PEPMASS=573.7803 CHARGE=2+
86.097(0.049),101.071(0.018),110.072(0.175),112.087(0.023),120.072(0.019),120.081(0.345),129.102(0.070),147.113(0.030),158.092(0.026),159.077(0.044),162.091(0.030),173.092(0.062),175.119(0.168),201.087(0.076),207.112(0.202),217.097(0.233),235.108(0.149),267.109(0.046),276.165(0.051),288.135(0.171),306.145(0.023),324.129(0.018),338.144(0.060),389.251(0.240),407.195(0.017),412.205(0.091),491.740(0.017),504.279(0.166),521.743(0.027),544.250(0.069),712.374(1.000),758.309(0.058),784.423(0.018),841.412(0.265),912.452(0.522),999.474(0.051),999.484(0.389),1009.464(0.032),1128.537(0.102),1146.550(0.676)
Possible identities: {"FSAEHADLTR": "high"}
Elemental formula: C49H75N15O17; Calculated monoisotopic mass: 1145.5465 Da; Matched intensity: 91%; Bond coverage: 8 of 9; Taxon: Verticillium dahliae
Matched peaks: 712.374 is y(6), 1146.550 is prec, 912.452 is y(8), 999.484 is y(9), 120.081 is F immonium, 841.412 is y(7), 389.251 is y(3), 217.097 is b(2)-H2O, 207.112 is a(2), 110.072 is H immonium, 288.135 is b(3)-H2O, 175.119 is y(1), 504.279 is y(4), 235.108 is b(2), 412.205 is y(7)-H2O 2+, 201.087 is internal AE, 173.092 is internal AE-CO, 338.144 is internal AEH, 758.309 is b(7), 276.165 is y(2), 86.097 is L/I immonium, 267.109 is internal EH, 159.077 is internal SA, 158.092 is y(1)-NH3, 112.087 is R-NH3 immonium, 306.145 is b(3), 324.129 is internal HAD

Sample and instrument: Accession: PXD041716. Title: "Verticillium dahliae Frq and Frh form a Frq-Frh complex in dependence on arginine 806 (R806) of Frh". Species of origin: Verticillium dahliae JR2. The study tests whether the clock proteins Frq and Frh of the plant pathogenic fungus Verticillium dahliae form a complex, and whether this depends on arginine 806 of Frh. GFP pull-downs from strains expressing Frh-GFP or Frh(R806H)-GFP were compared with a wild-type control carrying free GFP, in three biological replicates. Sample details: strain: JR2; material: mycelium; medium: simulated xylem medium; time: 2 days; extract: GFP pull-down eluate. The proteins had been digested by trypsin. Instrument: Q Exactive HF. Where isotope peaks gave a fragment's charge, it was converted to its singly charged m/z.